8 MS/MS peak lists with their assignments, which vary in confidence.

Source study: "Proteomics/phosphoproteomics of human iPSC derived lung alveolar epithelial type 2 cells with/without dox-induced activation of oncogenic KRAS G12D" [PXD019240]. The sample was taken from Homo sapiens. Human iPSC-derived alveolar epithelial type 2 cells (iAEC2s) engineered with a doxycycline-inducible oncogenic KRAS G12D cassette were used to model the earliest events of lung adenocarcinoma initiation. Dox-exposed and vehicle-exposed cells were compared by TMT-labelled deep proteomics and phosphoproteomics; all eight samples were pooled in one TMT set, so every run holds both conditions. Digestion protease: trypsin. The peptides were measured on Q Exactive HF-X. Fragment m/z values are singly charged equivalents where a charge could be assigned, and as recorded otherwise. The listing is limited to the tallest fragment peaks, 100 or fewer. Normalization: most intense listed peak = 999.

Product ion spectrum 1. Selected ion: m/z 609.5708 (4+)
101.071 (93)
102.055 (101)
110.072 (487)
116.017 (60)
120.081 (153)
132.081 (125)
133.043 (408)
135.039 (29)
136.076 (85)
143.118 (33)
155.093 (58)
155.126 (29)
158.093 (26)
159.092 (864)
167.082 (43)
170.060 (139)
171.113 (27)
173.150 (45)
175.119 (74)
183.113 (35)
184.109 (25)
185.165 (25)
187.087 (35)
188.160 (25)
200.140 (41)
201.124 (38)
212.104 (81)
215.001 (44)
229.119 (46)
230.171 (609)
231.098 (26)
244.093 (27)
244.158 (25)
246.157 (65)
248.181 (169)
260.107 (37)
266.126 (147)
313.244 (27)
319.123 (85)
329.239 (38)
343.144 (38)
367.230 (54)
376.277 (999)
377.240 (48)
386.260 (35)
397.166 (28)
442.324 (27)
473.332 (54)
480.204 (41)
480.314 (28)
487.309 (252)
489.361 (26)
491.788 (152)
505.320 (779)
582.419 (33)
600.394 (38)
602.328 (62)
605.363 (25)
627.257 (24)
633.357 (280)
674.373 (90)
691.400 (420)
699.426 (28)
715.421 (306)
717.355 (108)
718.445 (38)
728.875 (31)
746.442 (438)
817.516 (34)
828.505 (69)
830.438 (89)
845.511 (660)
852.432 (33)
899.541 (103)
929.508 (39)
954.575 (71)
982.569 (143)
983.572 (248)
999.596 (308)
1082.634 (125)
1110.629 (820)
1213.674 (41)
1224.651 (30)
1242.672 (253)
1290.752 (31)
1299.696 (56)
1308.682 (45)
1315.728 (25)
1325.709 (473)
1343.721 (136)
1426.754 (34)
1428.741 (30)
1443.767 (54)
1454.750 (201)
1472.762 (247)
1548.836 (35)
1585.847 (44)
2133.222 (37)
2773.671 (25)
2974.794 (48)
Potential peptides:
  [TMT6plex]-FQQLVHQMTELC[Carbamidomethyl]WEK[TMT6plex], 99%
Mods: a TMT 6/10/11-plex tag on the N-terminus, carbamidomethylation on C12 and a TMT 6/10/11-plex tag on K15 | Elemental formula: C104[13C]8H173N25[15N]2O29S2 | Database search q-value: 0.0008 | Order taken from the database: M8-C12
Interpreted peaks:
376.277  y1
505.320  y2
691.400  y3
377.240  b1
633.357  b3
746.442  b4
845.511  b5
982.569  b6
491.788  b6^2+
1110.629  b7
487.309  y2-H2O
244.158  y2-H2O^2+
674.373  y3-NH3
1224.651  b8-NH3
605.363  a3
718.445  a4
817.516  a5
954.575  a6
1082.634  a7
231.098  int. TE
260.107  int. QM
266.126  int. HQ
397.166  int. HQM
101.071  imm(Q)
102.055  imm(E)
110.072  imm(H)
120.081  imm(F)
133.043  imm(C(cam))
159.092  imm(W)
230.171  intact tag

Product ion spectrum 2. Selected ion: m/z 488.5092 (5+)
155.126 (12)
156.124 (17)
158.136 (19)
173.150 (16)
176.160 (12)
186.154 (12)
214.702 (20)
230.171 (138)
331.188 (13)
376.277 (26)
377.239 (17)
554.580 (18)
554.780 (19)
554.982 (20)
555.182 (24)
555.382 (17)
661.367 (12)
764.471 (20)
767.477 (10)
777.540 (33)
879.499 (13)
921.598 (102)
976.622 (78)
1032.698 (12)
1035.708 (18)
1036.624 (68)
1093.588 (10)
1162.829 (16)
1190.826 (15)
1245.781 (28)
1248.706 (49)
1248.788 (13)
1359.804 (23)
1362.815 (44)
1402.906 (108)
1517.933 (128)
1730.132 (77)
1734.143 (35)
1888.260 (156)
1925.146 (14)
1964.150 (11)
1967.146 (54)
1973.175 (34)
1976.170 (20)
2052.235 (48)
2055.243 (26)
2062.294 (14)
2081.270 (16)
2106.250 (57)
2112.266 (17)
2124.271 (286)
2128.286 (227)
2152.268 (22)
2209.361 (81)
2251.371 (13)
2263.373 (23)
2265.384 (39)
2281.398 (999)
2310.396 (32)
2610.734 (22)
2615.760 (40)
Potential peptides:
  [TMT6plex]-FVK[TMT6plex]K[TMT6plex]PDDGK[TMT6plex]MK[TMT6plex], 90%
Mods: a TMT 6/10/11-plex tag on the N-terminus, a TMT 6/10/11-plex tag on K3, a TMT 6/10/11-plex tag on K4, a TMT 6/10/11-plex tag on K9 and a TMT 6/10/11-plex tag on K11 | Elemental formula: C98[13C]20H197N20[15N]5O26S | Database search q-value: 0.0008 | Order taken from the database: V2-K4, P5-D6, G8-M10
Interpreted peaks:
376.277  y1
921.598  y4
1036.624  y5
1248.706  y7
2062.294  y10
377.239  b1
1190.826  b4
1402.906  b6
1517.933  b7
1162.829  a4
230.171  intact tag

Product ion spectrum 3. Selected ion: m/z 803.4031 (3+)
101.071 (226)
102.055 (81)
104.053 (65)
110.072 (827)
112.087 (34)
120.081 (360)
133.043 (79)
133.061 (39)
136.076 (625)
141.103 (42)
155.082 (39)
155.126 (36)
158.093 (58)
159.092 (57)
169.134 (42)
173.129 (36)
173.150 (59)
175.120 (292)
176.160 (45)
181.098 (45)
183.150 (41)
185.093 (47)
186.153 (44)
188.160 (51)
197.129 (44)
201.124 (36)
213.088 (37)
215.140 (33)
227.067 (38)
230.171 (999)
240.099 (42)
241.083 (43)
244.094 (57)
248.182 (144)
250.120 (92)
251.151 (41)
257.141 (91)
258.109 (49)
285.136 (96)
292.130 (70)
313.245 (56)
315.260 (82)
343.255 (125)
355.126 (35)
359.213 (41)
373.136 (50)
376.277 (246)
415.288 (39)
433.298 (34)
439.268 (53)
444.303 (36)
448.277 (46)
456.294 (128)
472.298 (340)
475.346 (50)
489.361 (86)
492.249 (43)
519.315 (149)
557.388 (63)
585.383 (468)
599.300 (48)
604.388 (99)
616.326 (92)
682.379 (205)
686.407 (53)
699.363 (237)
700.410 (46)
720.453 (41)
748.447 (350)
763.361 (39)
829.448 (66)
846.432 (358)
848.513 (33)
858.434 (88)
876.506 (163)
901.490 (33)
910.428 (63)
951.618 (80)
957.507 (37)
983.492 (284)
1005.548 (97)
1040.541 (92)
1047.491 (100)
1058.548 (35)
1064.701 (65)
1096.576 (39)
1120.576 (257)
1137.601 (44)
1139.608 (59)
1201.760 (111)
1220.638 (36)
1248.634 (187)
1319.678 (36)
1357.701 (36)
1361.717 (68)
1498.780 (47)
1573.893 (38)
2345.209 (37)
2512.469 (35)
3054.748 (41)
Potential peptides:
  [TMT6plex]-LEIYQEDQIHFM[Oxidation]C[Carbamidomethyl]PLAR, 99%
Mods: a TMT 6/10/11-plex tag on the N-terminus, oxidation on M12 and carbamidomethylation on C13 | Elemental formula: C104[13C]4H167N26[15N]O31S2 | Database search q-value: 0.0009 | Order taken from the database: P14-A16
Interpreted peaks:
175.120  y1
456.294  y4
616.326  y5
763.361  y6
910.428  y7
1047.491  y8
343.255  b1
472.298  b2
585.383  b3
748.447  b4
876.506  b5
1005.548  b6
1120.576  b7
1248.634  b8
1361.717  b9
1498.780  b10
158.093  y1-NH3
439.268  y4-NH3
599.300  y5-NH3
699.363  y6-CH4SO
846.432  y7-CH4SO
983.492  y8-CH4SO
1096.576  y9-CH4SO
315.260  a1
444.303  a2
557.388  a3
720.453  a4
848.513  a5
1220.638  a8
240.099  int. QE-H2O
244.094  int. DQ
251.151  int. IH
257.141  int. HF-CO
258.109  int. QE
285.136  int. HF
292.130  int. YQ
355.126  int. QED-H2O
373.136  int. QED
101.071  imm(Q)
102.055  imm(E)
104.053  imm(M)
110.072  imm(H)
112.087  imm(R-NH3)
120.081  imm(F)
133.043  imm(C(cam))
136.076  imm(Y)
230.171  intact tag

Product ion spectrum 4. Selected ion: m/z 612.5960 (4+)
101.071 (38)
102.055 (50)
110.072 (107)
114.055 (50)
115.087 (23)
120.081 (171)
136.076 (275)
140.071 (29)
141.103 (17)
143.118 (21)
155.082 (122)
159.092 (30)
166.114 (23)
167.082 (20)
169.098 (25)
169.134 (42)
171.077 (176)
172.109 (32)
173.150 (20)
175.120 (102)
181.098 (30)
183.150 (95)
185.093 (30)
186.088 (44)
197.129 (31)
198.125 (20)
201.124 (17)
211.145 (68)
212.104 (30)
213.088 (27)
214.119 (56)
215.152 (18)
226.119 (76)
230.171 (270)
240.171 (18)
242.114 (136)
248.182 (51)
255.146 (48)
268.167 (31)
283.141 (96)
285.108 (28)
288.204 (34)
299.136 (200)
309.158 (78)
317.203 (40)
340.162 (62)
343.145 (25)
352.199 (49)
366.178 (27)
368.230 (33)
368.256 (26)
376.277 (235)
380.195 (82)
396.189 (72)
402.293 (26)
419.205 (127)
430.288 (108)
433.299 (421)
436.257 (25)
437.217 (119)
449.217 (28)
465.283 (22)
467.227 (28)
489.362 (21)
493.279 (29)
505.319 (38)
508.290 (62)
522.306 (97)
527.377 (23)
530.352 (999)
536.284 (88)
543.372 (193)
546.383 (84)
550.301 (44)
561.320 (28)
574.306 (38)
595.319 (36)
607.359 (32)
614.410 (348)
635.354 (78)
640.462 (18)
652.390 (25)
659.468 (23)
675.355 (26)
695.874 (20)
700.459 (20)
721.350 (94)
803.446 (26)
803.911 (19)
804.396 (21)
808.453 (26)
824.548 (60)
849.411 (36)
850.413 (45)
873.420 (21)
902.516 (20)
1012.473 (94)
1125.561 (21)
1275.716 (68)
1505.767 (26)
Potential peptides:
  [Acetyl]-AGAGPAPGLPGAGGPVVPGPGAGIPGK[TMT6plex], 90%
Mods: acetylation on the N-terminus and a TMT 6/10/11-plex tag on K27 | Elemental formula: C108[13C]4H180N29[15N]O31 | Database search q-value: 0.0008 | Order taken from the database: P7-A22, G23-I24
Interpreted peaks:
376.277  y1
433.299  y2
530.352  y3
700.459  y5
114.055  b1
171.077  b2
242.114  b3
299.136  b4
396.189  b5
467.227  b6
449.217  b6-H2O
214.119  a3
186.088  int. GAG
212.104  int. GGP
226.119  int. AGP
268.167  int. PGL
283.141  int. GAGP
309.158  int. PGPG
340.162  int. PGAGG
380.195  int. PGPGA
436.257  int. PAPGL
437.217  int. PGAGGP
493.279  int. PGLPGA
230.171  intact tag

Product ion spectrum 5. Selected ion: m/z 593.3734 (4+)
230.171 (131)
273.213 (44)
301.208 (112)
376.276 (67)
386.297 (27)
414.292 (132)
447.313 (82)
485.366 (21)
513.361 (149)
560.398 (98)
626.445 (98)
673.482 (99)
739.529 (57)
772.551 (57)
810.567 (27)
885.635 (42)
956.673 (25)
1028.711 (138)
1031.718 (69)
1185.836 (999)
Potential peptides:
  [TMT6plex]-GLELK[TMT6plex]QNLIEELRK[TMT6plex], 60%
Interpreted peaks:
376.276  y1
230.171  intact tag

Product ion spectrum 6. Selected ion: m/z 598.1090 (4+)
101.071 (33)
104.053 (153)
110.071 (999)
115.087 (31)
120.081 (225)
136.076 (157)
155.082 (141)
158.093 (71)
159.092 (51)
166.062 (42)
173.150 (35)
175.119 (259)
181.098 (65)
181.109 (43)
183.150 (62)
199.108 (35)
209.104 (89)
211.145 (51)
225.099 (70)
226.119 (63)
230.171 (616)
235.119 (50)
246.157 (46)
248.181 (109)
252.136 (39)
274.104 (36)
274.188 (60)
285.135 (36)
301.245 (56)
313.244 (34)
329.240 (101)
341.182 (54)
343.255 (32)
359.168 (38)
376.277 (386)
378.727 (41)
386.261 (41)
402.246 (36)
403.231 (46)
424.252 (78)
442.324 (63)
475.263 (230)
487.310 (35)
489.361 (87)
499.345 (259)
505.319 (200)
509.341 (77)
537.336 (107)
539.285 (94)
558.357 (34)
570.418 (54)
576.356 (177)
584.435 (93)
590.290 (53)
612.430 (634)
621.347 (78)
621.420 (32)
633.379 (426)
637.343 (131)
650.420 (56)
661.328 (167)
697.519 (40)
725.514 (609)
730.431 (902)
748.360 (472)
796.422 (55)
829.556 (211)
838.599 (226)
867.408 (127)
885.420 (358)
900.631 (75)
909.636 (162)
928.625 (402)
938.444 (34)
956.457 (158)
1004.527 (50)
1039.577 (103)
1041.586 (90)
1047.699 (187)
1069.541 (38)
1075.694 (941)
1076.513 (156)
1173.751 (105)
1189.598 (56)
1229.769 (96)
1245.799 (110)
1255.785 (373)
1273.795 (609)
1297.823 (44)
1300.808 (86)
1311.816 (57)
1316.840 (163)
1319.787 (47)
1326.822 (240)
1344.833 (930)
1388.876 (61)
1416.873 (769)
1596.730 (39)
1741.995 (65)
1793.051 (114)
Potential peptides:
  [TMT6plex]-LK[TMT6plex]EVFPTAALMPGAEK[TMT6plex], 99%
Mods: a TMT 6/10/11-plex tag on the N-terminus, a TMT 6/10/11-plex tag on K2 and a TMT 6/10/11-plex tag on K16 | Elemental formula: C102[13C]12H188N21[15N]3O28S | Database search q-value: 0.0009 | Order taken from the database: K2-E3, P6-T7, A9-M11
Interpreted peaks:
376.277  y1
505.319  y2
576.356  y3
633.379  y4
730.431  y5
343.255  b1
829.556  b3
928.625  b4
1075.694  b5
1273.795  b7
1344.833  b8
487.310  y2-H2O
1255.785  b7-H2O
1326.822  b8-H2O
900.631  a4
1047.699  a5
1245.799  a7
1316.840  a8
226.119  int. PGA
341.182  int. PTAA
104.053  imm(M)
120.081  imm(F)
230.171  intact tag

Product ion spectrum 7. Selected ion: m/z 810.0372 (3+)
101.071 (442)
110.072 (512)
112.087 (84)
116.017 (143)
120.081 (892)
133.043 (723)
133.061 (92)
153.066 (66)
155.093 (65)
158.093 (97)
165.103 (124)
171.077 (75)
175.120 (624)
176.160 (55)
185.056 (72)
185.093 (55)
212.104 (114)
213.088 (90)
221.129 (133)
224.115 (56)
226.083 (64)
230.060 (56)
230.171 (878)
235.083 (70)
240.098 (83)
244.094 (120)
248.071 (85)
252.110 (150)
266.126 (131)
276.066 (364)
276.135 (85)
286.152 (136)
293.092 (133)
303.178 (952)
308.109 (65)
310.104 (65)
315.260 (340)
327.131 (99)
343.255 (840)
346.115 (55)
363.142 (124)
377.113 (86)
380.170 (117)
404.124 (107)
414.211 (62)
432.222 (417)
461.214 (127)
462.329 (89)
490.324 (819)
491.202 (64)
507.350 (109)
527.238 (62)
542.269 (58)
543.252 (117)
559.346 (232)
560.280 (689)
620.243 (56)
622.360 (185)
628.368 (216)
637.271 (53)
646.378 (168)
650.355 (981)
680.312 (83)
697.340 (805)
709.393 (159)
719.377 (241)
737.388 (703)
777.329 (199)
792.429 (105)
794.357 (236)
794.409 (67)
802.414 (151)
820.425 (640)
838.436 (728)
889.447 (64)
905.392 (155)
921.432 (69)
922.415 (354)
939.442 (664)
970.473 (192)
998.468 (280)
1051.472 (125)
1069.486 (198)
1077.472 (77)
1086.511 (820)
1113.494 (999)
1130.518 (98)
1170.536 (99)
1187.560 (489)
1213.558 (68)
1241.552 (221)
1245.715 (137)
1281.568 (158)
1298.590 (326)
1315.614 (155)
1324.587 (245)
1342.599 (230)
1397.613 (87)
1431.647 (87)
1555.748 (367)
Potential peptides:
  [TMT6plex]-LFC[Carbamidomethyl]STC[Carbamidomethyl]DQTFQNHQEQR, 99%
Mods: a TMT 6/10/11-plex tag on the N-terminus, carbamidomethylation on C3 and carbamidomethylation on C6 | Elemental formula: C98[13C]4H155N30[15N]O34S2 | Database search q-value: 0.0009 | Order taken from the database: Q11-N12
Interpreted peaks:
175.120  y1
303.178  y2
432.222  y3
560.280  y4
697.340  y5
939.442  y7
1086.511  y8
1187.560  y9
1315.614  y10
343.255  b1
490.324  b2
650.355  b3
737.388  b4
838.436  b5
998.468  b6
1113.494  b7
1241.552  b8
1342.599  b9
158.093  y1-NH3
286.152  y2-NH3
414.211  y3-H2O
542.269  y4-H2O
543.252  y4-NH3
680.312  y5-NH3
794.357  y6-NH3
921.432  y7-H2O
922.415  y7-NH3
461.214  y7-H2O^2+
1069.486  y8-NH3
1170.536  y9-NH3
1298.590  y10-NH3
719.377  b4-H2O
820.425  b5-H2O
1324.587  b9-H2O
315.260  a1
462.329  a2
622.360  a3
709.393  a4
970.473  a6
1213.558  a8
224.115  int. NH-CO
230.060  int. C[Carbamidomethyl]S-H2O
244.094  int. DQ
248.071  int. C[Carbamidomethyl]S
252.110  int. NH
266.126  int. HQ
276.066  int. C[Carbamidomethyl]D
276.135  int. FQ
308.109  int. FC[Carbamidomethyl]
377.113  int. TC[Carbamidomethyl]D
380.170  int. QNH
404.124  int. C[Carbamidomethyl]DQ
527.238  int. FQNH
101.071  imm(Q)
110.072  imm(H)
112.087  imm(R-NH3)
120.081  imm(F)
133.043  imm(C(cam))
230.171  intact tag

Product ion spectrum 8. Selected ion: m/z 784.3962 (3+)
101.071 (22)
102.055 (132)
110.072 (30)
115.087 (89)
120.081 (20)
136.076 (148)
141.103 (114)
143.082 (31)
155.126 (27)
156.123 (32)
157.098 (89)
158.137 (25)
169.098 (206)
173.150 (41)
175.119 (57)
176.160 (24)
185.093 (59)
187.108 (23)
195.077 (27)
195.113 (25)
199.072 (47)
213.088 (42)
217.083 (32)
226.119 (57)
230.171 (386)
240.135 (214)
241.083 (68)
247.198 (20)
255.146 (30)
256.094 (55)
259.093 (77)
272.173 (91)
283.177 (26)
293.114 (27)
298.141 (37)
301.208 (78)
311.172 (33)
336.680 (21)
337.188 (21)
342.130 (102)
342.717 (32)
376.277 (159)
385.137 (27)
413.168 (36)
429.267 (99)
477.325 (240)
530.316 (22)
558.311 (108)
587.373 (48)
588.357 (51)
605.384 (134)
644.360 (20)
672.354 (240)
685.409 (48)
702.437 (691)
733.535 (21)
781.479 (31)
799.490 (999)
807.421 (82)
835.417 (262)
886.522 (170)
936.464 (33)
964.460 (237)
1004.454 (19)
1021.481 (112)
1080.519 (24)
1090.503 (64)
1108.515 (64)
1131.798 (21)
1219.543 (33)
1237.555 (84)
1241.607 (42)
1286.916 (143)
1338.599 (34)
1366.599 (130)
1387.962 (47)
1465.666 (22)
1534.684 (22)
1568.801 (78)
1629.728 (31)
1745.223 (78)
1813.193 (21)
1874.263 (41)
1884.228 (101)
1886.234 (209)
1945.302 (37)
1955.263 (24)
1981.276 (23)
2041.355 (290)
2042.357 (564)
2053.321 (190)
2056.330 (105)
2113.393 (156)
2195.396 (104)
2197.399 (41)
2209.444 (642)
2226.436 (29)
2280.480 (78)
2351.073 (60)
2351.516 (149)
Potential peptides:
  [TMT6plex]-AQENYEGSEEVSPPQTK[TMT6plex], 99%
Mods: a TMT 6/10/11-plex tag on the N-terminus and a TMT 6/10/11-plex tag on K17 | Elemental formula: C95[13C]8H161N23[15N]2O37 | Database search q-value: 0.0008 | Order taken from the database: none
Interpreted peaks:
376.277  y1
477.325  y2
605.384  y3
702.437  y4
799.490  y5
886.522  y6
301.208  b1
429.267  b2
558.311  b3
672.354  b4
835.417  b5
964.460  b6
1021.481  b7
1108.515  b8
1237.555  b9
1366.599  b10
1465.666  b11
587.373  y3-H2O
588.357  y3-NH3
685.409  y4-NH3
342.717  y4-H2O^2+
781.479  y5-H2O
1004.454  b7-NH3
1090.503  b8-H2O
1219.543  b9-H2O
1534.684  b12-H2O
530.316  a3
644.360  a4
807.421  a5
936.464  a6
1080.519  a8
1338.599  a10
157.098  int. SP-CO
169.098  int. VS-H2O
185.093  int. SP
187.108  int. VS
195.113  int. PP
199.072  int. SE-H2O
217.083  int. SE
226.119  int. PQ
241.083  int. EE-H2O
259.093  int. EE
293.114  int. YE
101.071  imm(Q)
102.055  imm(E)
136.076  imm(Y)
230.171  intact tag